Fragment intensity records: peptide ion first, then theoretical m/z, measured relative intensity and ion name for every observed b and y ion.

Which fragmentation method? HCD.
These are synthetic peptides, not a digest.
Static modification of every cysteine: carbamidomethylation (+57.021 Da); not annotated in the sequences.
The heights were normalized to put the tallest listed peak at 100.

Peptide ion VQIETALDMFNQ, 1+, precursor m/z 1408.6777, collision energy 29
1. 228.13[71] "b2"
2. 261.12[31] "y2"
3. 470.26[35] "b4"
4. 642.35[68] "b6"
5. 755.43[39] "b7"
6. 870.46[100] "b8"
7. 1001.50[51] "b9"

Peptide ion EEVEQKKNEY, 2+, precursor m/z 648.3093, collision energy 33
1. 182.08[16] "y1"
2. 259.09[100] "b2"
3. 311.12[4] "y2"
4. 358.16[18] "b3"
5. 405.21[4] "y6 2+"
6. 425.17[7] "y3"
7. 469.73[13] "y7 2+"
8. 487.20[6] "b4"
9. 493.25[8] "b8 2+"
10. 519.27[56] "y8 2+"
11. 553.26[32] "y4"
12. 557.77[32] "b9 2+"
13. 583.79[20] "y9 2+"
14. 681.36[37] "y5"
15. 743.36[5] "b6"
16. 809.42[23] "y6"
17. 871.45[8] "b7"
18. 938.46[45] "y7"
19. 985.49[6] "b8"
20. 1037.53[25] "y8"
21. 1114.54[3] "b9"

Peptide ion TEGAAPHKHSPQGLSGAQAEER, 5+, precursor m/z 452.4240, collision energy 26
1. 175.12[12] "y1"
2. 231.10[38] "b2"
3. 252.62[8] "y4 2+"
4. 288.12[2] "b3"
5. 304.16[31] "y2"
6. 316.65[6] "y5 2+"
7. 430.19[2] "b5"
8. 433.20[47] "y3"
9. 433.55[3] "b13 3+"
10. 471.24[6] "b14 3+"
11. 500.25[7] "b15 3+"
12. 504.24[100] "y4"
13. 509.25[2] "y10 2+"
14. 519.26[31] "b16 3+"
15. 532.27[3] "y15 3+"
16. 542.94[17] "b17 3+"
17. 621.30[3] "b12 2+"
18. 632.30[12] "y5"
19. 706.36[6] "b14 2+"
20. 749.87[3] "b15 2+"
21. 778.38[30] "b16 2+"
22. 813.90[10] "b17 2+"

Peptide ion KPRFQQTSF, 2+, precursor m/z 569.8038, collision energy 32
1. 166.09[71] "y1"
2. 226.15[5] "b2"
3. 253.12[59] "y2"
4. 354.17[9] "y3"
5. 382.26[10] "b3"
6. 393.22[31] "b6 2+"
7. 443.75[78] "b7 2+"
8. 487.26[60] "b8 2+"
9. 657.38[43] "b5"
10. 785.44[57] "b6"
11. 886.49[26] "b7"
12. 913.45[10] "y7"
13. 973.52[12] "b8"
14. 1010.51[100] "y8"

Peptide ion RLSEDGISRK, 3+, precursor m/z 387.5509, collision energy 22
1. 147.11[3] "y1"
2. 195.63[6] "y3 2+"
3. 243.64[2] "b4 2+"
4. 252.17[9] "y4 2+"
5. 270.19[8] "b2"
6. 280.68[86] "y5 2+"
7. 301.15[7] "b5 2+"
8. 303.21[3] "y2"
9. 329.66[1] "b6 2+"
10. 338.19[31] "y6 2+"
11. 357.22[14] "b3"
12. 386.20[1] "b7 2+"
13. 390.25[100] "y3"
14. 402.71[1] "y7 2+"
15. 446.23[2] "y8 2+"
16. 486.27[39] "b4"
17. 503.33[14] "y4"
18. 507.77[11] "b9 2+"
19. 560.35[24] "y5"
20. 601.29[59] "b5"
21. 658.32[69] "b6"
22. 675.38[12] "y6"
23. 771.40[3] "b7"

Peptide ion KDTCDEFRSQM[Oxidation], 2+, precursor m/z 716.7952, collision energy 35
1. 166.05[60] "y1"
2. 244.13[100] "b2"
3. 294.11[7] "y2"
4. 345.18[33] "b3"
5. 381.14[13] "y3"
6. 448.68[1] "b7 2+"
7. 505.21[10] "b4"
8. 526.73[9] "b8 2+"
9. 537.24[26] "y4"
10. 544.71[4] "y8 2+"
11. 570.24[10] "b9 2+"
12. 595.23[3] "y9 2+"
13. 634.27[50] "b10 2+"
14. 684.31[44] "y5"
15. 813.36[35] "y6"
16. 896.35[9] "b7"
17. 928.38[31] "y7"
18. 1052.45[6] "b8"
19. 1088.41[26] "y8"
20. 1139.48[6] "b9"
21. 1189.46[32] "y9"
22. 1267.54[2] "b10"
23. 1304.49[10] "y10"

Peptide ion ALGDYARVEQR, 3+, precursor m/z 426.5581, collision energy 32
1. 175.12[7] "y1"
2. 185.13[6] "b2"
3. 242.15[1] "b3"
4. 266.15[1] "y4 2+"
5. 303.18[6] "y2"
6. 344.20[1] "y5 2+"
7. 357.18[1] "b4"
8. 379.72[2] "y6 2+"
9. 432.22[3] "y3"
10. 461.25[45] "y7 2+"
11. 518.76[5] "y8 2+"
12. 520.24[1] "b5"
13. 531.29[5] "y4"
14. 547.27[100] "y9 2+"
15. 603.81[13] "y10 2+"
16. 747.38[1] "b7"

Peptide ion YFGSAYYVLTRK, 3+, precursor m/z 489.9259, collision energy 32
1. 147.11[26] "y1"
2. 259.18[3] "y4 2+"
3. 303.21[7] "y2"
4. 308.71[3] "y5 2+"
5. 311.14[15] "b2"
6. 368.16[3] "b3"
7. 390.24[8] "y6 2+"
8. 404.26[32] "y3"
9. 471.77[23] "y7 2+"
10. 507.29[17] "y8 2+"
11. 517.35[85] "y4"
12. 526.23[7] "b5"
13. 550.81[16] "y9 2+"
14. 579.32[100] "y10 2+"
15. 616.41[83] "y5"
16. 652.85[51] "y11 2+"
17. 689.29[5] "b6"
18. 779.48[71] "y6"
19. 942.54[25] "y7"
20. 1013.58[7] "y8"
21. 1157.63[4] "y10"

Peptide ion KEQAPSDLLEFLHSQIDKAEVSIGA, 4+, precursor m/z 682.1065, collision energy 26
1. 147.08[100] "y2"
2. 260.16[12] "y3"
3. 378.68[7] "b7 2+"
4. 435.22[7] "b8 2+"
5. 457.24[10] "b4"
6. 756.35[28] "b7"
7. 760.72[23] "b20 3+"
8. 793.74[16] "b21 3+"
9. 822.76[59] "b22 3+"
10. 823.43[46] "y23 3+"
11. 860.45[31] "b23 3+"
12. 862.44[16] "b15 2+"
13. 869.44[27] "b8"
14. 872.45[29] "y16 2+"
15. 879.46[11] "b24 3+"
16. 918.98[30] "b16 2+"
17. 928.99[17] "y17 2+"
18. 976.49[30] "b17 2+"
19. 1002.55[14] "y10"

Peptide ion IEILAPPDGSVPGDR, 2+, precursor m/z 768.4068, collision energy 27
1. 175.12[2] "y1"
2. 243.13[18] "b2"
3. 356.22[19] "b3"
4. 444.22[6] "y4"
5. 450.21[2] "y9 2+"
6. 469.30[6] "b4"
7. 498.74[64] "y10 2+"
8. 534.26[3] "y11 2+"
9. 540.34[9] "b5"
10. 543.29[1] "y5"
11. 590.80[1] "y12 2+"
12. 637.39[1] "b6"
13. 647.34[1] "y13 2+"
14. 687.34[7] "y7"
15. 802.37[2] "y8"
16. 899.42[8] "y9"
17. 996.47[100] "y10"
18. 1067.51[19] "y11"
19. 1180.60[7] "y12"
20. 1293.68[2] "y13"

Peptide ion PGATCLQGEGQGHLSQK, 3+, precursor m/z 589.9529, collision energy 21
1. 147.11[50] "y1"
2. 155.08[35] "b2"
3. 226.12[46] "b3"
4. 275.17[15] "y2"
5. 327.17[17] "b4"
6. 335.19[23] "y6 2+"
7. 362.20[59] "y3"
8. 427.73[66] "y8 2+"
9. 475.29[17] "y4"
10. 487.20[28] "b5"
11. 520.76[40] "y10 2+"
12. 584.79[36] "y11 2+"
13. 600.28[54] "b6"
14. 641.33[49] "y12 2+"
15. 647.29[55] "b13 2+"
16. 669.37[46] "y6"
17. 703.83[54] "b14 2+"
18. 721.35[34] "y13 2+"
19. 728.34[31] "b7"
20. 747.34[26] "b15 2+"
21. 771.87[58] "y14 2+"
22. 807.39[49] "y15 2+"
23. 835.90[100] "y16 2+"
24. 854.45[27] "y8"
25. 914.40[32] "b9"
26. 1040.51[31] "y10"

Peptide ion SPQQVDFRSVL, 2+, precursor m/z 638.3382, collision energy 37
1. 132.10[5] "y1"
2. 185.09[25] "b2"
3. 231.17[2] "y2"
4. 313.15[11] "b3"
5. 441.21[12] "b4"
6. 474.30[8] "y4"
7. 479.74[6] "b8 2+"
8. 523.26[4] "b9 2+"
9. 540.28[2] "b5"
10. 594.82[7] "y10 2+"
11. 621.37[100] "y5"
12. 655.30[1] "b6"
13. 736.40[49] "y6"
14. 835.47[47] "y7"
15. 958.47[1] "b8"
16. 963.53[59] "y8"
17. 1045.51[2] "b9"
18. 1091.58[34] "y9"
19. 1188.64[1] "y10"

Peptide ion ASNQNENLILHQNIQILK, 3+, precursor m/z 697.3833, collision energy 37
1. 147.11[100] "y1"
2. 187.14[31] "y3 2+"
3. 260.20[63] "y2"
4. 373.28[35] "y3"
5. 497.30[64] "y8 2+"
6. 501.34[39] "y4"
7. 728.47[31] "y6"
8. 845.49[29] "y14 2+"
9. 856.53[49] "y7"
10. 993.58[90] "y8"
11. 1106.67[71] "y9"
12. 1219.75[42] "y10"